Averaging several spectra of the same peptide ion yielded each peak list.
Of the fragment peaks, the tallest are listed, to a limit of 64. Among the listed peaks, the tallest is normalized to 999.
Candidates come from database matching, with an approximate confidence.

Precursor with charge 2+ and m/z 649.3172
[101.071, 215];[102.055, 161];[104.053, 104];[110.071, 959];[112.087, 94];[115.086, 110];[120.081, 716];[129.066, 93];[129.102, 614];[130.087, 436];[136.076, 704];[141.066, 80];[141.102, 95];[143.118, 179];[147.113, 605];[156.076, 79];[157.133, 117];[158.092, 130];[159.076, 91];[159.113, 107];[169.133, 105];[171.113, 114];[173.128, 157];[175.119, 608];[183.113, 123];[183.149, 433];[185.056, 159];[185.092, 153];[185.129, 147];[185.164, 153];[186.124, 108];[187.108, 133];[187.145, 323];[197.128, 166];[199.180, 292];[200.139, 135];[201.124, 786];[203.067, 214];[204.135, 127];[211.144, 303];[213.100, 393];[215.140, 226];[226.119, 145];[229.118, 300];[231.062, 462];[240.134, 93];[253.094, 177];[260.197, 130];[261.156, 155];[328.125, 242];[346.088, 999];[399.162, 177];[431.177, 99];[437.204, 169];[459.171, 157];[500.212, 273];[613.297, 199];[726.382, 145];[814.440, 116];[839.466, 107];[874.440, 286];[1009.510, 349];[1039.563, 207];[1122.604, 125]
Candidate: DDDILILTADHG
ID confidence: 99%
Molecular formula: C55H88N14O22; Backbone bonds with an ion: 9 of 11; From protein: Phosphopentomutase (deoB, P0A6K6); Location: 338-349; Order not shown by the fragments: H11-G12
Annotation: {"imm H": 110.071, "a2": 203.067, "y2": 213.100, "b2": 231.062, "y3": 328.125, "b3": 346.088, "y4": 399.162, "a4": 431.177, "b4": 459.171, "y5": 500.212, "y6": 613.297, "y7": 726.382, "y8": 839.466}

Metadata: Sample: Escherichia coli. How were the ions fragmented? By HCD.